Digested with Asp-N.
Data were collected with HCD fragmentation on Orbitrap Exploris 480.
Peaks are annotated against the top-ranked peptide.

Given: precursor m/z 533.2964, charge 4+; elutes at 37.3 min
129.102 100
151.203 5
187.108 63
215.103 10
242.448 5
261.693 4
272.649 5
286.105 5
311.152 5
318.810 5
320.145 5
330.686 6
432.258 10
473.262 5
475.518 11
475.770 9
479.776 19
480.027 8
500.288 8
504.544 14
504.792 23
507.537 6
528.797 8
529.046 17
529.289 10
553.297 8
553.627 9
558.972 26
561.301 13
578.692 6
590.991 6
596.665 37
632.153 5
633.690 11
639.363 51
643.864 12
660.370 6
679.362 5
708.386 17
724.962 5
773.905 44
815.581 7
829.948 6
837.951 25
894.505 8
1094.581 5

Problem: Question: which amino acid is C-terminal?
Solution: Arginine (R)

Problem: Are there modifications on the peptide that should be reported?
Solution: Modifications to report: none.

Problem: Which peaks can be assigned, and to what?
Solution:
m/z 432.258: y3 +KER
m/z 561.301: y4 +E
m/z 660.370: y5 +V
m/z 330.686: y5²⁺
m/z 643.864: y10²⁺
m/z 708.386: y11²⁺ +E
m/z 773.905: y12²⁺ +M
m/z 837.951: y13²⁺ +K
m/z 558.972: y13³⁺
m/z 596.665: y14³⁺ +I
m/z 639.363: y15³⁺ +K
m/z 479.776: y15⁴⁺
m/z 504.544: y16⁴⁺ +V
m/z 215.103: b2 +DV
m/z 187.108: a2
m/z 528.797: p-H2O⁴⁺
m/z 529.046: p-NH3⁴⁺
m/z 480.027: y15⁴⁺+i
m/z 504.792: y16⁴⁺+i

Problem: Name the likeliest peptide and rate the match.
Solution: DVKIKMENERVKVEKER
Probability correct: 99%